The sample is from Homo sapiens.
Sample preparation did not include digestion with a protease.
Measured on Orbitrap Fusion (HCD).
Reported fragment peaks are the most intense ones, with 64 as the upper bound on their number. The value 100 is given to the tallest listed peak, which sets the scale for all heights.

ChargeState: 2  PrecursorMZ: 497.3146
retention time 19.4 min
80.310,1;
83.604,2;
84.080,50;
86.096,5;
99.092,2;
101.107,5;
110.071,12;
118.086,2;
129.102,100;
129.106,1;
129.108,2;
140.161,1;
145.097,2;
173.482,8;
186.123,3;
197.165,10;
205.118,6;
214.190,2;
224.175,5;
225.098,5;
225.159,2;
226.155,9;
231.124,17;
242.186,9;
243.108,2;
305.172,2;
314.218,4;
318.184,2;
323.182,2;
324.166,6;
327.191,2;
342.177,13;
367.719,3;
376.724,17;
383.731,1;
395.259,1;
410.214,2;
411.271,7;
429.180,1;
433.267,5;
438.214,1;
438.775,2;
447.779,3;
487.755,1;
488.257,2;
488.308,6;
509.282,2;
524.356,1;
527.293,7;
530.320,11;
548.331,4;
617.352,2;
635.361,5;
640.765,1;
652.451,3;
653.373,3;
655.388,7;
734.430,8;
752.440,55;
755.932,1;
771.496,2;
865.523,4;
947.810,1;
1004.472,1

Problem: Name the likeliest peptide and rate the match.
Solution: KLPKGKHSV
ID confidence: 99%

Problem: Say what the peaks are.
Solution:
84.080	Imm-K-NH3
86.096	Imm-L/I
101.107	a1
110.071	Imm-H
118.086	y1
186.123	internal KG
205.118	y2
214.190	a2
224.175	b2-H2O
225.098	internal HS
225.159	b2-NH3
226.155	internal PK
242.186	b2
314.218	internal KGK
323.182	internal GKH
324.166	y3-H2O
342.177	y3
367.719	y7-H2O^2
376.724	y7^2
395.259	b7^2
410.214	internal GKHS
411.271	internal PKGK
433.267	y8^2
438.775	b8^2
488.308	p-H2O^2
509.282	y5-H2O
524.356	b5
527.293	y5
548.331	internal PKGKH
635.361	internal PKGKHS
652.451	b6
655.388	y6
734.430	y7-H2O
752.440	y7
771.496	b7-H2O
865.523	y8